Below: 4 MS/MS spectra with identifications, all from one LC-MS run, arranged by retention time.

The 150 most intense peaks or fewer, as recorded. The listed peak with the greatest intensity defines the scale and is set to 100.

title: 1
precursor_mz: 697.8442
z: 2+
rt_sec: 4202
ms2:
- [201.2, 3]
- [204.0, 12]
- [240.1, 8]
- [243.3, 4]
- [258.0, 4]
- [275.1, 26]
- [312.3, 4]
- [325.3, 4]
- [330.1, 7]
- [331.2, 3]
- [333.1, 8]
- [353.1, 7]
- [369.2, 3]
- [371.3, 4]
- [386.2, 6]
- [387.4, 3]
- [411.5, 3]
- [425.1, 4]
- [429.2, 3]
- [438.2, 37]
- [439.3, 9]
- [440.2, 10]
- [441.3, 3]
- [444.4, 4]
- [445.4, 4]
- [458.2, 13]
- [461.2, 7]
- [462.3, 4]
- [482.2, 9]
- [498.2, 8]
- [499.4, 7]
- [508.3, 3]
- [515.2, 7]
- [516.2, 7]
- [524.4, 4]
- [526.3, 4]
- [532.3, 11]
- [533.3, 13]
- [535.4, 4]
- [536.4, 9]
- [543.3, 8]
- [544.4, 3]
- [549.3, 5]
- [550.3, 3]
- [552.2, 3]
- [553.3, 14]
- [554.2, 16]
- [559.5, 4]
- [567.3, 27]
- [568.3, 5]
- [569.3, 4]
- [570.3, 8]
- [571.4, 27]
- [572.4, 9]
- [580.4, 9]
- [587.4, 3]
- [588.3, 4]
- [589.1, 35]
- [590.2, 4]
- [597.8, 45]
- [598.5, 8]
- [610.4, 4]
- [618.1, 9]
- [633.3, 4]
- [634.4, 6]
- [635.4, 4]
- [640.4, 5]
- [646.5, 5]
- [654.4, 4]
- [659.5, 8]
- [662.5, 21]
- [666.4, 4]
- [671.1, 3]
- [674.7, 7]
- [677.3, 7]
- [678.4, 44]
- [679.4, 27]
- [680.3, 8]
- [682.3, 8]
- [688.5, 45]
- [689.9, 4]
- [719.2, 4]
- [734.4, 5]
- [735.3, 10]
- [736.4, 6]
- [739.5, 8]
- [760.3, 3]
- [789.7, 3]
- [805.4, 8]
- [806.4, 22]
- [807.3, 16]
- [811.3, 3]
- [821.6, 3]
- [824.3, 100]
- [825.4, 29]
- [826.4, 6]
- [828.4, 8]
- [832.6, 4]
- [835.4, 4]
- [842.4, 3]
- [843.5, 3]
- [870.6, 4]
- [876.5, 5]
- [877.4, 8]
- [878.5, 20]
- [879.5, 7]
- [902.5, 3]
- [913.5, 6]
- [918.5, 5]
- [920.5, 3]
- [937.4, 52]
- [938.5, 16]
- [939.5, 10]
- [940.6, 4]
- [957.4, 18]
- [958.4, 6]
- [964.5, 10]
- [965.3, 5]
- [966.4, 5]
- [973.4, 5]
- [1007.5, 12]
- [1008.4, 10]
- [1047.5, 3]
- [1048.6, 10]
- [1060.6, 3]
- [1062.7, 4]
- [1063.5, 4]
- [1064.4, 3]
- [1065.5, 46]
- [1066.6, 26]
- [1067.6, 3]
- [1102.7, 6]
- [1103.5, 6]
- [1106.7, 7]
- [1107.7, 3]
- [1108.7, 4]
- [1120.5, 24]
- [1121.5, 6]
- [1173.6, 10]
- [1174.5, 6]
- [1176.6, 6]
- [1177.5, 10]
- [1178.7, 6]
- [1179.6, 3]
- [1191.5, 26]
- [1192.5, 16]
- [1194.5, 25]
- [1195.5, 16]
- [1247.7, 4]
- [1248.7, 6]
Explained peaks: 204.0 [y2]; 275.1 [y3]; 330.1 [b3]; 438.2 [y4]; 439.3 [y4 M+1]; 440.2 [b4-H2O]; 458.2 [b4]; 533.3 [y9(2+)]; 543.3 [a5]; 549.3 [y5-H2O]; 553.3 [b5-H2O]; 554.2 [b5-NH3]; 567.3 [y5]; 568.3 [y5 M+1]; 571.4 [b5]; 572.4 [b5 M+1]; 597.8 [y10(2+)]; 677.3 [y6-H2O]; 682.3 [b6-H2O]; 688.5 [prec-H2O(2+)]; 806.4 [y7-H2O]; 811.3 [b7-NH3]; 824.3 [y7]; 825.4 [y7 M+1]; 828.4 [b7]; 937.4 [y8]; 938.5 [y8 M+1]; 957.4 [b8]; 958.4 [b8 M+1]; 1047.5 [y9-H2O]; 1065.5 [y9]; 1066.6 [y9 M+1]; 1103.5 [b9-NH3]; 1120.5 [b9]; 1121.5 [b9 M+1]; 1173.6 [b10-H2O]; 1176.6 [y10-H2O]; 1177.5 [y10-NH3]; 1178.7 [y10-NH3 M+1]; 1191.5 [b10]; 1192.5 [b10 M+1]; 1194.5 [y10]; 1195.5 [y10 M+1]
Possible sequences:
* SIEQLEQEYAGK 99%
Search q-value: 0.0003

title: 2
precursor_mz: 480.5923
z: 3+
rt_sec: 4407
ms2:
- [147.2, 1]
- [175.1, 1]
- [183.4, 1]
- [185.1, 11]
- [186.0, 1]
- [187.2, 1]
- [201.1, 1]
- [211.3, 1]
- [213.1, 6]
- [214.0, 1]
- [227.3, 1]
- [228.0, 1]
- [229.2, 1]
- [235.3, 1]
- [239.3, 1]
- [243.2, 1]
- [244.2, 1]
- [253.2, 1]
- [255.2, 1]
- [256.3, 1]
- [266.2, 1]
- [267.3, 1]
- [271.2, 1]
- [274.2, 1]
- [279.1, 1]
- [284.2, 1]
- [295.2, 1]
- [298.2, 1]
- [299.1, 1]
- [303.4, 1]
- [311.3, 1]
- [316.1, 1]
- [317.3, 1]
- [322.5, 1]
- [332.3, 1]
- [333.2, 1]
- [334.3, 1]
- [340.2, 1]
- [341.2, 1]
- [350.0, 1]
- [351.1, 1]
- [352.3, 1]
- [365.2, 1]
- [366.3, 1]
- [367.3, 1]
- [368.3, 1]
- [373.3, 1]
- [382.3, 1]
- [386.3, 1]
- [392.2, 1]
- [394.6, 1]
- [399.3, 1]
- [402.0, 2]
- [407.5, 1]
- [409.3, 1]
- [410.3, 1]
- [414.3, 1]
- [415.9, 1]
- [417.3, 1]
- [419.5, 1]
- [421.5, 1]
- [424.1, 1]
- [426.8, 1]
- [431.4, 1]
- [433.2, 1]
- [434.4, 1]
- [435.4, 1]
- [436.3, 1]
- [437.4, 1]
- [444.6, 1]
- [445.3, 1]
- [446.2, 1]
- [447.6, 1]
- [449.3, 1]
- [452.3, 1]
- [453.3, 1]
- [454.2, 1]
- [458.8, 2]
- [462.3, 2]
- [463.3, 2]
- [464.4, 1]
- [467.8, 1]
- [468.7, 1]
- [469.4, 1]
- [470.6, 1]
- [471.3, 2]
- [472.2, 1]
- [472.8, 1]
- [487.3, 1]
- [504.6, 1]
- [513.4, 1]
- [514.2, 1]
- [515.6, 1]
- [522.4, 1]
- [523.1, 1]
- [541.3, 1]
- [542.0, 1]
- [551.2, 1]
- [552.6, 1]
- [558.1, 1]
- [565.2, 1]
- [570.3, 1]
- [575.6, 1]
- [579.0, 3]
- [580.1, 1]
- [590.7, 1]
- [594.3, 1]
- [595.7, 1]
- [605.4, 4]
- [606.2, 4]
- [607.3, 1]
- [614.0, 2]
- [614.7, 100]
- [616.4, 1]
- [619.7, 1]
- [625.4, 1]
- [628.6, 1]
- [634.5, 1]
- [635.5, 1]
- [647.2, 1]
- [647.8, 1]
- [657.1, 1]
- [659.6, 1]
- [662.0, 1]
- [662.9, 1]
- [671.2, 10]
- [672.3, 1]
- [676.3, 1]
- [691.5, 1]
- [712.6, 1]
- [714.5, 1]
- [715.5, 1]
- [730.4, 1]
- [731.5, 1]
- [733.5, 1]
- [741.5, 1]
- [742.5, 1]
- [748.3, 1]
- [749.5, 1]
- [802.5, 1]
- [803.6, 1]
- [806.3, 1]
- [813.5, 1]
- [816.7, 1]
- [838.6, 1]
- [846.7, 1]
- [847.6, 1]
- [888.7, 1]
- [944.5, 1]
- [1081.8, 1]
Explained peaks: 185.1 [a2]; 213.1 [b2]; 462.3 [y4-H2O]; 463.3 [y4-NH3]; 464.4 [y4-NH3 M+1]; 605.4 [y10-H2O(2+)]; 606.2 [y10-NH3(2+)]; 614.7 [y10(2+)]; 671.2 [y11(2+)]
Possible sequences:
* VIAMHFFNPVHK 90%
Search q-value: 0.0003

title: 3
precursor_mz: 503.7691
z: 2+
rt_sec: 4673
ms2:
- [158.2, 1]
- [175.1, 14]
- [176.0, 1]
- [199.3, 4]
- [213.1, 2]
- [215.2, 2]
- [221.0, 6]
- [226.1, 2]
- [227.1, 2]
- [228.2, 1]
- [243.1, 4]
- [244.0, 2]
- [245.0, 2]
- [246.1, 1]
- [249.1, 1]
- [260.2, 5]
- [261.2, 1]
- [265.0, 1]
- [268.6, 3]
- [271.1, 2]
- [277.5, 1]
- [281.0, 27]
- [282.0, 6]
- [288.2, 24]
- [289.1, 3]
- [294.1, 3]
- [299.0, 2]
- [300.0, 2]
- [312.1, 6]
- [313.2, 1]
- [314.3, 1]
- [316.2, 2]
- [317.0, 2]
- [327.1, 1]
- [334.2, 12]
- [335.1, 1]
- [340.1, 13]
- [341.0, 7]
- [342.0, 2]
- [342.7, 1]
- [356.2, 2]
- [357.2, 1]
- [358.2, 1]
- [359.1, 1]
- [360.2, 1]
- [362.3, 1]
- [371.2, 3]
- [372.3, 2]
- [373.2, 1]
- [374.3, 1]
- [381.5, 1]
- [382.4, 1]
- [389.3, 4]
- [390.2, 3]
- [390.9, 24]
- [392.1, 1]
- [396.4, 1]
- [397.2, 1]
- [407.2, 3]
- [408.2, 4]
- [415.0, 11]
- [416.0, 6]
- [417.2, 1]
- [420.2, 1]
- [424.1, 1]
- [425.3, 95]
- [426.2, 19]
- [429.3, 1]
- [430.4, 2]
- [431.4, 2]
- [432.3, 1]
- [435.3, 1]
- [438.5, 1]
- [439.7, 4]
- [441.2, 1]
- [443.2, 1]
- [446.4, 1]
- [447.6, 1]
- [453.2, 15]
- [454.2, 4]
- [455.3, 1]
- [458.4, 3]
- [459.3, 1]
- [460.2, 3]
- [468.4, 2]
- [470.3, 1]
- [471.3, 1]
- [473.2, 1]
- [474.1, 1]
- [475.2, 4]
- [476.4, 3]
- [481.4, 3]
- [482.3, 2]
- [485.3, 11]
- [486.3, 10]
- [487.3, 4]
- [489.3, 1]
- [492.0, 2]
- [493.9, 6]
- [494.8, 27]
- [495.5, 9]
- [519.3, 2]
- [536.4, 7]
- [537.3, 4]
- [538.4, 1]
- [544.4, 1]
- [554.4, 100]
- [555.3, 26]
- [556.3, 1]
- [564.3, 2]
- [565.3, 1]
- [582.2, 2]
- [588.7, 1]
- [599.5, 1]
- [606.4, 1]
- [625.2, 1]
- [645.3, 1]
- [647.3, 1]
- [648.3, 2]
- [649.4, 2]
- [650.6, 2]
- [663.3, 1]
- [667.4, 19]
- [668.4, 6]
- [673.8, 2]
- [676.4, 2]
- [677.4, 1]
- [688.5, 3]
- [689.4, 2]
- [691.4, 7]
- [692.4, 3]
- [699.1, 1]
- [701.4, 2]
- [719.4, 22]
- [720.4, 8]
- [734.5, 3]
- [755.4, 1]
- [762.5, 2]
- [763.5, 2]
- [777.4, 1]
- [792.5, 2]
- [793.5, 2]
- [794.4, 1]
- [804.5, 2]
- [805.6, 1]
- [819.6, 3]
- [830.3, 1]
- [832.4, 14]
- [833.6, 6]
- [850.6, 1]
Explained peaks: 175.1 [y1]; 227.1 [b2]; 288.2 [y2]; 312.1 [a3]; 334.2 [y5(2+)]; 340.1 [b3]; 390.9 [y6(2+)]; 408.2 [y3-NH3]; 425.3 [y3]; 426.2 [y3 M+1]; 453.2 [b4]; 454.2 [b4 M+1]; 494.8 [prec-H2O(2+)]; 536.4 [y4-H2O]; 554.4 [y4]; 555.3 [y4 M+1]; 582.2 [b5]; 667.4 [y5]; 668.4 [y5 M+1]; 701.4 [b6-H2O]; 719.4 [b6]; 720.4 [b6 M+1]; 762.5 [y6-H2O]; 832.4 [b7]; 833.6 [b7 M+1]
Possible sequences:
* [Gln->pyro-Glu]-QDLLEHIR 99%
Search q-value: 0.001

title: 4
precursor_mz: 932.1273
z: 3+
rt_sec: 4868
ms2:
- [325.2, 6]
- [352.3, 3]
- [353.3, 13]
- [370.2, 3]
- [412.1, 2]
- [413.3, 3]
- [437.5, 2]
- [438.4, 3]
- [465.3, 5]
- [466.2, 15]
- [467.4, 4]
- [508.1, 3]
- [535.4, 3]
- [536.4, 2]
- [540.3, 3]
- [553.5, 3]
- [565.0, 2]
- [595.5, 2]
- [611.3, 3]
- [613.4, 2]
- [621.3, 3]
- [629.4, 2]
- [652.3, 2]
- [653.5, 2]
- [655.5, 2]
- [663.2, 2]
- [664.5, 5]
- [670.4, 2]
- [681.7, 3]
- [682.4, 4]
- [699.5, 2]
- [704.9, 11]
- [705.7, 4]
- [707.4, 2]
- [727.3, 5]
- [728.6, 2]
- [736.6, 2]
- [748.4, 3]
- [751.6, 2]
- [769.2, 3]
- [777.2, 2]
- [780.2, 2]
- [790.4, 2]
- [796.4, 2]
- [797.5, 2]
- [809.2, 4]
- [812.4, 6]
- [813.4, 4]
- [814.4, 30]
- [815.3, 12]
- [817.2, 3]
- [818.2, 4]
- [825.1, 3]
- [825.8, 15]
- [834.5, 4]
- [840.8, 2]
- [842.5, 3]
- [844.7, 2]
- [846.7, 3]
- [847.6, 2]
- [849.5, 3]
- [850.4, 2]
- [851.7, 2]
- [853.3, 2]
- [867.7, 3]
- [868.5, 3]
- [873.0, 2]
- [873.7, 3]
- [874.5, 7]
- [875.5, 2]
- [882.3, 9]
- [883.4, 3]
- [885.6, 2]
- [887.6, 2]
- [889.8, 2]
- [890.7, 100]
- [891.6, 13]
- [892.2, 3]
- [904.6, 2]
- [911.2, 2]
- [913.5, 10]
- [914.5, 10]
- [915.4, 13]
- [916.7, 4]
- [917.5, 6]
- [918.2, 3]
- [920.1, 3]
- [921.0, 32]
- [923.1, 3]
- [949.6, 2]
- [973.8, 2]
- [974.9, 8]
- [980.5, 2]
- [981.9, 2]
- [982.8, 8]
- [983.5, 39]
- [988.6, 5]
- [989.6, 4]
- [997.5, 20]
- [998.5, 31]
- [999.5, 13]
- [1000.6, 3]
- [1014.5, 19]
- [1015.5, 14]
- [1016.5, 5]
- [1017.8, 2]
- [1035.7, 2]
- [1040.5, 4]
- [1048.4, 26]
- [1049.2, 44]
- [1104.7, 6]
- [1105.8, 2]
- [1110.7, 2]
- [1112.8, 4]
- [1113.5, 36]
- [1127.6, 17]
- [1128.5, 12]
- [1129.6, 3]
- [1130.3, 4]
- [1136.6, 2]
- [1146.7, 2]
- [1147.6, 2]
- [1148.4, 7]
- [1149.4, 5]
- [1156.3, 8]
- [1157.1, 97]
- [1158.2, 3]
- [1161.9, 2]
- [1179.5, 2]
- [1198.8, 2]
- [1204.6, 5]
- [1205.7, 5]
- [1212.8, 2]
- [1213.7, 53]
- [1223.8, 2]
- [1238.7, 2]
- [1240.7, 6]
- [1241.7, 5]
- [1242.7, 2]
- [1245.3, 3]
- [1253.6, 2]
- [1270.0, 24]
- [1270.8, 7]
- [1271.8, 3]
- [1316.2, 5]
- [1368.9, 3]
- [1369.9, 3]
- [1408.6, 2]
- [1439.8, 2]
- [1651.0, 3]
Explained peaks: 353.3 [b3-NH3]; 370.2 [b3]; 413.3 [y3]; 466.2 [b4-NH3]; 467.4 [b4-NH3 M+1]; 704.9 [b13-H2O(2+)]; 727.3 [y6]; 814.4 [y7]; 815.3 [y7 M+1]; 825.8 [b15-H2O(2+) or b15-NH3(2+)]; 890.7 [y16(2+)]; 913.5 [y8]; 983.5 [y18(2+)]; 997.5 [b9-H2O or y9-NH3]; 998.5 [b9-NH3]; 999.5 [b9-NH3 M+1]; 1014.5 [y9]; 1048.4 [y19(2+)]; 1127.6 [y10]; 1128.5 [y10 M+1]; 1240.7 [y11]; 1270.0 [y23(2+)]; 1368.9 [y12]; 1369.9 [y12 M+1]; 1439.8 [y13]
Possible sequences:
* QQILSEMNAPENAQIITVSNAEEHK 99%
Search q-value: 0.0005

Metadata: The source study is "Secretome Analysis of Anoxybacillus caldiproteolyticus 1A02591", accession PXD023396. The material is from Thermaerobacillus caldiproteolyticus. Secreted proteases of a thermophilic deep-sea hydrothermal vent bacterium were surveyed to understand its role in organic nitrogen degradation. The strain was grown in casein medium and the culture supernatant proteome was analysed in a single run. Protease used: trypsin. MS2 spectra: CID, acquired on LTQ Orbitrap Elite. MS2 resolution: low (0.5 m/z tolerance).